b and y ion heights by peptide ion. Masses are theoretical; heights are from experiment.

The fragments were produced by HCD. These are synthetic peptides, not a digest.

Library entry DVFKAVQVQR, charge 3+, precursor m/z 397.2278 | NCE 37
175.119; 36 = y1
215.103; 11 = b2
303.178; 25 = y2
362.171; 2 = b3
402.246; 39 = y3
414.756; 9 = y7²⁺
490.266; 5 = b4
530.305; 31 = y4
561.303; 8 = b5
629.373; 34 = y5
660.372; 2 = b6
700.410; 100 = y6
828.505; 6 = y7

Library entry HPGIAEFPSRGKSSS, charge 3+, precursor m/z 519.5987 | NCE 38
106.050; 14 = y1
193.082; 14 = y2
235.119; 100 = b2
280.114; 2 = y3
403.212; 23 = y8²⁺
405.224; 8 = b4
408.209; 2 = y4
465.230; 3 = y5
476.262; 11 = b5
476.746; 15 = y9²⁺
541.267; 3 = y10²⁺
576.786; 11 = y11²⁺
605.304; 20 = b6
621.331; 3 = y6
633.328; 3 = y12²⁺
639.341; 2 = b12²⁺
661.839; 6 = y13²⁺
682.857; 1 = b13²⁺
708.363; 12 = y7
710.365; 7 = y14²⁺
726.373; 3 = b14²⁺
752.373; 2 = b7
805.416; 70 = y8
952.485; 26 = y9
1081.527; 16 = y10
1152.564; 21 = y11
1265.648; 2 = y12
1322.670; 6 = y13

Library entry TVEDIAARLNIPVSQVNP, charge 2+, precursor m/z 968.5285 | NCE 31
201.123; 62 = b2
330.166; 29 = b3
445.193; 100 = b4
558.277; 29 = b5
629.314; 33 = b6
700.351; 81 = b7
1236.706; 90 = y11
1307.743; 90 = y12
1378.780; 86 = y13
1491.864; 5 = y14

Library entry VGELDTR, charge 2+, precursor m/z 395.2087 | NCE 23
157.097; 22 = b2
175.119; 2 = y1
276.167; 9 = y2
286.140; 12 = b3
317.164; 3 = y5²⁺
391.194; 19 = y3
399.224; 2 = b4
504.278; 28 = y4
633.320; 34 = y5
690.342; 100 = y6

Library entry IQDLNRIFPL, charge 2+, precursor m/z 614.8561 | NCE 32
229.155; 100 = y2
242.150; 14 = b2
357.177; 8 = b3
370.706; 9 = b6²⁺
376.223; 9 = y3
427.248; 3 = b7²⁺
549.309; 6 = b9²⁺
645.408; 3 = y5
740.405; 22 = b6
759.451; 14 = y6
853.489; 19 = b7
872.535; 18 = y7
987.562; 84 = y8
1000.557; 64 = b8
1115.621; 14 = y9

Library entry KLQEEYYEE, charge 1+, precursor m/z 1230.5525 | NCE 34
148.060; 2 = y1
242.186; 25 = b2
277.103; 9 = y2
370.245; 83 = b3
440.166; 15 = y3
499.287; 51 = b4
603.230; 7 = y4
628.330; 85 = b5
791.393; 100 = b6
954.457; 54 = b7
989.373; 3 = y7
1083.499; 38 = b8

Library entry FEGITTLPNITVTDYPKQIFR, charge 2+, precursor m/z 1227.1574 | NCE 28
175.119; 3 = y1
277.118; 5 = b2
322.187; 3 = y2
334.140; 12 = b3
435.271; 4 = y3
447.224; 7 = b4
548.271; 4 = b5
563.330; 4 = y4
649.319; 11 = b6
762.403; 12 = b7
788.478; 14 = y6
846.459; 24 = y14²⁺
903.001; 9 = y15²⁺
951.541; 26 = y7
953.525; 4 = y16²⁺
1004.049; 8 = y17²⁺
1066.568; 5 = y8
1086.583; 4 = b10
1089.102; 4 = y19²⁺
1167.616; 16 = y9
1266.684; 5 = y10
1367.732; 18 = y11
1480.816; 4 = y12
1502.774; 1 = b14
1594.859; 4 = y13
1691.911; 100 = y14
1804.996; 5 = y15
1906.043; 4 = y16